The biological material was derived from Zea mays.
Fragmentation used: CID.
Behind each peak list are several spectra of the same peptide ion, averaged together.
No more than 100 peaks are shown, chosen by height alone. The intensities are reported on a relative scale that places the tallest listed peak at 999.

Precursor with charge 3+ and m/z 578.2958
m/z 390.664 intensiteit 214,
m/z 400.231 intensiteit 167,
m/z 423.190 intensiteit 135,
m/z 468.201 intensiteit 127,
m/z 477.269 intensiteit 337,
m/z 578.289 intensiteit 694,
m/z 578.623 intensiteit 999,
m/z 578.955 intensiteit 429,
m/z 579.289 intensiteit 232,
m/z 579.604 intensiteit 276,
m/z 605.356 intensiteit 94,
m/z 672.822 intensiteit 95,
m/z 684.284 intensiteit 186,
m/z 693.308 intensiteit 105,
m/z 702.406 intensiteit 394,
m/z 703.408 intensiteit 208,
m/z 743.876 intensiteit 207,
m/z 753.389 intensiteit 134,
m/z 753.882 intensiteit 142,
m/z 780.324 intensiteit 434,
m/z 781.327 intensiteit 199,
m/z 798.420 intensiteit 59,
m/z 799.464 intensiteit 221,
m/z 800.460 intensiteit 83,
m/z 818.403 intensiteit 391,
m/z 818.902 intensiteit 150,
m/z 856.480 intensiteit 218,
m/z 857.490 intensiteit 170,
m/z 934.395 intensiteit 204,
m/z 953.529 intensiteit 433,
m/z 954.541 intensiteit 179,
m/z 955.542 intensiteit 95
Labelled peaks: 578.623 is precursor+++ isotope | 578.289 is precursor+++ | 780.324 is b7 | 953.529 is y9 | 578.955 is precursor+++ 2nd isotope | 702.406 is y6 | 818.403 is y15++ | 477.269 is y9++ | 579.289 is precursor+++ 3rd isotope | 799.464 is y7 | 856.480 is y8 | 390.664 is b7++ | 703.408 is y6 isotope | 743.876 is y14-H2O++ | 934.395 is b9 | 781.327 is b7 isotope | 954.541 is y9 isotope | 857.490 is y8 isotope | 400.231 is y7++ | 818.902 is y15++ isotope | 423.190 is int. GLHD | 955.542 is y9 2nd isotope | 605.356 is y5 | 800.460 is y7 isotope
Suggested sequence: PMEGLHDPGPPPFLTK - 0.90
Theoretical neutral mass: 1731.8654 Da
Explained intensity: 86%
Backbone bonds with an ion: 6 of 15